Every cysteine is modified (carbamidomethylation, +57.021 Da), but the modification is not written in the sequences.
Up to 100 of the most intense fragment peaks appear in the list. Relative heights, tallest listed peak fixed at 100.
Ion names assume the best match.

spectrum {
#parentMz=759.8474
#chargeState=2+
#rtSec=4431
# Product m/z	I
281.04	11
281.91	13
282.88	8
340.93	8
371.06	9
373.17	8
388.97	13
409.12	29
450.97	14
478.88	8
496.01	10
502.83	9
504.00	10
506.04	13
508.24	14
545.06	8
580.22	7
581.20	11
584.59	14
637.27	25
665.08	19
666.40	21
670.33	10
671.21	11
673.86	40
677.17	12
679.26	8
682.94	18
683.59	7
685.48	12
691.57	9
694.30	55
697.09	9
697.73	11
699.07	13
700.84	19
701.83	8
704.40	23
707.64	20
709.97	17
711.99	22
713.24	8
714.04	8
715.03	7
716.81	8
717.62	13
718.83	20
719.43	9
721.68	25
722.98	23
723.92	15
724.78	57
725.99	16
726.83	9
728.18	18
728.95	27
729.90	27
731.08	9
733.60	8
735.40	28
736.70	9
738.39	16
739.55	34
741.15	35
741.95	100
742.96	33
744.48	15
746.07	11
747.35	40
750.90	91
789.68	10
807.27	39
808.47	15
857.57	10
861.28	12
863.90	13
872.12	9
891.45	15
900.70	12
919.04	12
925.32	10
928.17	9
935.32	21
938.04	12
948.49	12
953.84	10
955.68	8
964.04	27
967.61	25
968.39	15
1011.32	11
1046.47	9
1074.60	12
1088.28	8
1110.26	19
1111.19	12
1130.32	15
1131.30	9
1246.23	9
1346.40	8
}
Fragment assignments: 371.06 -> b4-18; 388.97 -> b4; 409.12 -> y3; 508.24 -> y4; 637.27 -> y5; 673.86 -> y11^2; 694.30 -> y6; 750.90 -> prec-18^2; 807.27 -> y7; 808.47 -> y7 iso1; 1011.32 -> b9; 1110.26 -> b10; 1111.19 -> b10 iso1; 1130.32 -> y9; 1131.30 -> y9 iso1; 1346.40 -> y11
Peptide: TATDYCLGEVFSR [very high, 99%]
PTMs: only the fixed ones
Chemical formula: C65H99N17O23S
Theoretical neutral mass: 1517.6820 Da
Precursor error: -1.2 ppm
Backbone bonds with an ion: 7 of 12
Measured neutral mass: 1517.680 Da
Residues whose order the peaks leave open: T1-A2, T3-D4, Y5-C6, F11-R13

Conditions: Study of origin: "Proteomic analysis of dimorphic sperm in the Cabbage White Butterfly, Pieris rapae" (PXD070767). The biological material was derived from Pieris rapae rapae. The study characterizes the sperm proteome of the Cabbage White butterfly, comparing fertilizing eupyrene sperm with anucleate apyrene sperm. Sperm morphs were separated by panning from wild-caught adult males, pooled three males per biological replicate (six per morph), and analyzed label-free with technical replicates. The sample: health: wild-caught adult male. For digestion, trypsin was used. Instrument = Orbitrap Fusion Lumos; fragmentation = CID. Low-resolution MS/MS; allow 0.5 m/z on fragment masses.